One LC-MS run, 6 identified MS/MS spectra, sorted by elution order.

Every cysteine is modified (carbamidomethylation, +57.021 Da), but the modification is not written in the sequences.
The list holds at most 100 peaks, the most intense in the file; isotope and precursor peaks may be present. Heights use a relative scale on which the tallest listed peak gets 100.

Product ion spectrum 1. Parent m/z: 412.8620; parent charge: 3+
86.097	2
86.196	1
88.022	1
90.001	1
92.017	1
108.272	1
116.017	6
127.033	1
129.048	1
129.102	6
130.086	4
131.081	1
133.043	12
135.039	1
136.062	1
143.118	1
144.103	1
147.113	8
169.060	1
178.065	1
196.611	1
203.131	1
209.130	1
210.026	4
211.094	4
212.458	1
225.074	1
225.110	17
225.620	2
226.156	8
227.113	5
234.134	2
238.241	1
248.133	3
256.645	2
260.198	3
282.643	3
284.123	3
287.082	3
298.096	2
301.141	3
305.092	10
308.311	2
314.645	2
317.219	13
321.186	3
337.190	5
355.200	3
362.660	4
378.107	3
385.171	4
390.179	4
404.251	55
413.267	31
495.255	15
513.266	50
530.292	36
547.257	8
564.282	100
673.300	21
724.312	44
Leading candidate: KPEGTCCSGLK (confident, 99%)
Molecular formula: C49H85N15O18S2 | Neutral mass: 1235.564 Da
Ion assignments: 86.097 L/I immonium | 129.102 y1-H2O | 130.086 y1-NH3 | 133.043 C(cam) immonium | 147.113 y1 | 209.130 b2-NH3 | 226.156 b2 | 248.133 b5-H2O++ | 260.198 y2 | 282.643 y5++ | 284.123 internal PEG | 287.082 internal CSG-H2O | 305.092 internal CSG | 317.219 y3 | 337.190 b3-H2O | 355.200 b3 | 362.660 y6++ | 385.171 internal PEGT | 404.251 y4 | 495.255 b5-H2O | 513.266 b5 | 547.257 y5-NH3 | 564.282 y5 | 673.300 b6 | 724.312 y6

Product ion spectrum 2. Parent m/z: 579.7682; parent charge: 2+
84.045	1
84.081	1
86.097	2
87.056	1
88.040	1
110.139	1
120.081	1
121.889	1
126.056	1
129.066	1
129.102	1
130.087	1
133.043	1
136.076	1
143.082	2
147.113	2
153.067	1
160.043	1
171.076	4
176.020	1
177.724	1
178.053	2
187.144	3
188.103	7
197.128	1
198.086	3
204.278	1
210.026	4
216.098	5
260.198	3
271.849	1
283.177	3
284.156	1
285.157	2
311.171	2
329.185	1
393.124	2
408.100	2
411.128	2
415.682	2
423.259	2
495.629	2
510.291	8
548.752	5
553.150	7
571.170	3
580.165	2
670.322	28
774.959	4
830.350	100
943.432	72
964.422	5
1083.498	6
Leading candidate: NTLCCSYLK (confident, 99%)
Molecular formula: C48H79N13O16S2 | Neutral mass: 1157.522 Da
Ion assignments: 84.081 K-NH3 immonium | 86.097 L/I immonium | 87.056 a1 | 129.102 y1-H2O | 130.087 y1-NH3 | 133.043 C(cam) immonium | 136.076 Y immonium | 147.113 y1 | 188.103 a2 | 198.086 b2-H2O | 216.098 b2 | 260.198 y2 | 311.171 b3-H2O | 329.185 b3 | 408.100 internal CCS | 415.682 y6++ | 423.259 y3 | 510.291 y4 | 670.322 y5 | 830.350 y6 | 943.432 y7

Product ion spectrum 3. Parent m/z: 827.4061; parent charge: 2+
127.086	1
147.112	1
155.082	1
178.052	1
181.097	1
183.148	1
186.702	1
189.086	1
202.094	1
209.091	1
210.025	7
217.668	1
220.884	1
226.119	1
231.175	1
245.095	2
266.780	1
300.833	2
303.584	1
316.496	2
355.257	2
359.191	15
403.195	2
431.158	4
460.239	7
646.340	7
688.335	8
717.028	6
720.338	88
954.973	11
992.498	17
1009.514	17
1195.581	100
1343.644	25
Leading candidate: LTPM[Oxidation]GEYTVSVTPDK (fairly confident, 90%)
Molecular formula: C72H116N16O26S | Neutral mass: 1652.798 Da
Ion assignments: 147.112 y1 | 245.095 internal PM[Oxidation] | 359.191 y3 | 431.158 internal PM[Oxidation]GE | 460.239 y4 | 646.340 y6 | 688.335 y13-CH4SO++ | 720.338 y13++ | 992.498 y9-NH3 | 1009.514 y9 | 1195.581 y11

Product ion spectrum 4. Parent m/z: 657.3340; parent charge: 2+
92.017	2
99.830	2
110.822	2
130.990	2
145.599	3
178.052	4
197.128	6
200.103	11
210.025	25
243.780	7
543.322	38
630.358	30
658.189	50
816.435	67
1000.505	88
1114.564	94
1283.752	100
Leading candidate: AQNPSWSPSAIR (fairly confident, 90%)
Molecular formula: C57H88N18O18 | Neutral mass: 1312.653 Da
Ion assignments: 200.103 b2 | 543.322 y5 | 630.358 y6 | 816.435 y7 | 1000.505 y9 | 1114.564 y10

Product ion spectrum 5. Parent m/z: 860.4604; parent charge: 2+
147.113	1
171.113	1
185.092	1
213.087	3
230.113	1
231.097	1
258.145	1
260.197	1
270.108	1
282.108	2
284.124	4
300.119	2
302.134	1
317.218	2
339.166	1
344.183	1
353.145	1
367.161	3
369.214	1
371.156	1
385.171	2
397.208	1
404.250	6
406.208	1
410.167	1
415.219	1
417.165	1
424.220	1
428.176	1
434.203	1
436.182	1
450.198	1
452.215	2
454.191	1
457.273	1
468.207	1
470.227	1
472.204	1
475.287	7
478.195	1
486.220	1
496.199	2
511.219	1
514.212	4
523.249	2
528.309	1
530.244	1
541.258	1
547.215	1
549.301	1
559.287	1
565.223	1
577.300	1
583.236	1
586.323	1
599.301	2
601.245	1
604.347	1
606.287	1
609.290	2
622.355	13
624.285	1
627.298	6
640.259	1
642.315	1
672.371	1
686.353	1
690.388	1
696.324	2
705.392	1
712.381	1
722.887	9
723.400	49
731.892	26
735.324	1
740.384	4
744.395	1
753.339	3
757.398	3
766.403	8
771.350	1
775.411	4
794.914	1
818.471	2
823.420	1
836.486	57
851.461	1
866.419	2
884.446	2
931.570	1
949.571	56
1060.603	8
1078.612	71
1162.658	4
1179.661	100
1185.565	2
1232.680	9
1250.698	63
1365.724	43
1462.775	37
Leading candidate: LGSPDATELLTFASGLK (confident, 99%)
Molecular formula: C77H126N18O26 | Neutral mass: 1718.906 Da
Ion assignments: 147.113 y1 | 171.113 b2 | 185.092 internal SP | 213.087 internal PD | 231.097 internal TE | 258.145 b3 | 260.197 y2 | 282.108 internal SPD-H2O | 284.124 internal PDA | 300.119 internal SPD | 302.134 internal ATE | 317.218 y3 | 344.183 internal TEL | 371.156 internal SPDA | 385.171 internal PDAT | 404.250 y4 | 415.219 internal ATEL | 452.215 b5-H2O | 457.273 y5-H2O | 470.227 b5 | 475.287 y5 | 514.212 internal PDATE | 523.249 b6-H2O | 541.258 b6 | 604.347 y6-H2O | 622.355 y6 | 627.298 internal PDATEL | 705.392 y7-H2O | 722.887 y14-H2O++ | 723.400 y7 | 731.892 y14++ | 753.339 b8-H2O | 766.403 y15-H2O++ | 771.350 b8 | 775.411 y15++ | 794.914 y16-H2O++ | 818.471 y8-H2O | 836.486 y8 | 851.461 precursor-H2O++ | 866.419 b9-H2O | 949.571 y9 | 1060.603 y10-H2O | 1078.612 y10 | 1179.661 y11 | 1232.680 y12-H2O | 1250.698 y12 | 1365.724 y13 | 1462.775 y14

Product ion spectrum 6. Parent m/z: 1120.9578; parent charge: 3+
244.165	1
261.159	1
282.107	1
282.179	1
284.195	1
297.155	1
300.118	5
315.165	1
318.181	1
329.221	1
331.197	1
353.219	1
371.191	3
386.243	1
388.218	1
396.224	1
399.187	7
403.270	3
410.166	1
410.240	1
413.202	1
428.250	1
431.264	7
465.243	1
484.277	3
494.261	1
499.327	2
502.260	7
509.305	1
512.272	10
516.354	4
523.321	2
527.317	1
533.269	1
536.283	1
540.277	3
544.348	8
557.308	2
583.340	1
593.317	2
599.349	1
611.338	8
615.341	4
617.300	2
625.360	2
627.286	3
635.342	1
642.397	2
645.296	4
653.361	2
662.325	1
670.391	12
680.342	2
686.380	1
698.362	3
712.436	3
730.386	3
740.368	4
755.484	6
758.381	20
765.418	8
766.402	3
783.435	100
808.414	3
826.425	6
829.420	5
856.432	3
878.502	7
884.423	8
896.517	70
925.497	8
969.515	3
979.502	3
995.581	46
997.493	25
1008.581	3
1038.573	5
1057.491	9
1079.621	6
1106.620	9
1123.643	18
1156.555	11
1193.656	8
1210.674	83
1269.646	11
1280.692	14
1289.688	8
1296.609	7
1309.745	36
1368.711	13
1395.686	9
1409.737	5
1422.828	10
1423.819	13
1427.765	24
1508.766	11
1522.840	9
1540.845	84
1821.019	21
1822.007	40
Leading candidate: IFLGLPAAPGAAGSGFIPSDVLVSQVLPAINGSPK (confident, 99%)
Molecular formula: C156H250N38O44 | Neutral mass: 3359.852 Da
Ion assignments: 244.165 y2 | 261.159 b2 | 282.107 internal PSD-H2O | 282.179 internal LPA | 284.195 internal LGL | 297.155 internal AAPG | 300.118 internal PSD | 315.165 internal VSQ | 318.181 internal FLG | 331.197 y3 | 353.219 internal LPAA | 371.191 y4-NH3 | 388.218 y4 | 396.224 internal PAIN | 399.187 internal PSDV | 403.270 a4 | 413.202 internal IPSD | 428.250 internal LVSQ | 431.264 b4 | 465.243 internal PAAPGA | 502.260 y5 | 512.272 internal PSDVL | 516.354 a5 | 540.277 internal PAINGS | 544.348 b5 | 611.338 internal PSDVLV | 615.341 y6 | 686.380 y7 | 712.436 b7 | 765.418 y8-H2O | 766.402 y8-NH3 | 783.435 y8 | 878.502 y9-H2O | 896.517 y9 | 995.581 y10 | 1008.581 b11 | 1079.621 b12 | 1106.620 y11-NH3 | 1123.643 y11 | 1193.656 y12-NH3 | 1210.674 y12 | 1280.692 b15 | 1289.688 y27++ | 1309.745 y13 | 1422.828 y14 | 1423.819 y14 M+1 | 1427.765 b16 | 1522.840 b17-H2O | 1540.845 b17 | 1821.019 y18 | 1822.007 y18 M+1

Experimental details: The peptides result from digestion with trypsin. The mass spectrometer used for acquisition was Q Exactive.